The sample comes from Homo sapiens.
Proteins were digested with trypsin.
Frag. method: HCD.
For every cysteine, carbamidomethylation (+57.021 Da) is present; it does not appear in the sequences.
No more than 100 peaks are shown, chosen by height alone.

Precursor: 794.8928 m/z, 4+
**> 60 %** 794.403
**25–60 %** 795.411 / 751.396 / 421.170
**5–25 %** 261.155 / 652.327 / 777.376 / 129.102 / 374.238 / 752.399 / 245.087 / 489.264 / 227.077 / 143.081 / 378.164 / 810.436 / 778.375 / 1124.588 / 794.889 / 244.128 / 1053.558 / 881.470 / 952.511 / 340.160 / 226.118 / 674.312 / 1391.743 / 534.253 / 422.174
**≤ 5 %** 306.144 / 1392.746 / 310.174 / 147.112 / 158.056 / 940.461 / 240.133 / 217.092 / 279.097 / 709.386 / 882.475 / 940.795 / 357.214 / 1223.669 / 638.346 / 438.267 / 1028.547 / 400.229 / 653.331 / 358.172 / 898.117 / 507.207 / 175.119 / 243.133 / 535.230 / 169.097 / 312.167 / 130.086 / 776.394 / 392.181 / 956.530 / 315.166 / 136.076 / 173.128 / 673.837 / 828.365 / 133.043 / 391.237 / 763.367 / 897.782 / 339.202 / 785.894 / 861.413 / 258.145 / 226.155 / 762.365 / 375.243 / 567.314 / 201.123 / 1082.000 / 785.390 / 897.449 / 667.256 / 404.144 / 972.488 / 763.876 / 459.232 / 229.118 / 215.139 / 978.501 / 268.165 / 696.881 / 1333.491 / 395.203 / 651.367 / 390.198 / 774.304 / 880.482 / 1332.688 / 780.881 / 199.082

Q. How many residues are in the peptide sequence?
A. It has 31 residues.

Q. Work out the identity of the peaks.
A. y15-H2O²⁺ = 751.40; y1-H2O = 129.10; b3 = 245.09; b3-H2O = 227.08; y7 = 810.44; y11 = 1124.59; p⁴⁺ = 794.89; internal ATA = 244.13; y10 = 1053.56; y8 = 881.47; y9 = 952.51; b4-H2O = 340.16; internal ATA-H2O = 226.12; y14 = 1391.74; y14 M+1 = 1392.75; y2 = 310.17; y1 = 147.11; b2 = 158.06; y27³⁺ = 940.46; internal GSL-H2O = 240.13; a3 = 217.09; y6 = 709.39; y8 M+1 = 882.48; y27³⁺ M+1 = 940.80; y12 = 1223.67; y5 = 638.35; y3 = 438.27; b4 = 358.17; y26³⁺ M+2 = 898.12; y1-NH3 = 130.09; internal ATAA = 315.17; Imm-Y = 136.08; Imm-C(cam) = 133.04; y26³⁺ M+1 = 897.78; internal PAVA = 339.20; internal GSL = 258.15; y4 = 567.31; y26³⁺ = 897.45; internal PAV = 268.17

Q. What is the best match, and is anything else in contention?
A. (carb)-GGSLESDGCPKEPAKTQPAVATAATAAEKYK
Est. probability: 99%
Other contenders: -

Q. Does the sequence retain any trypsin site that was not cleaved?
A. Yes; the enzyme missed 3, after K11, K15 and K29.

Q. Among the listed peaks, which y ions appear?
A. y1, y2, y3, y4, y5, y6, y7, y8, y9, y10, y11, y12, y14, y26 and y27.

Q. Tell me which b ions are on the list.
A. b2, b3 and b4.

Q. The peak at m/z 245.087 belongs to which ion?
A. m/z 245.087: b3, the first 3 residues (GGS), charge 1+.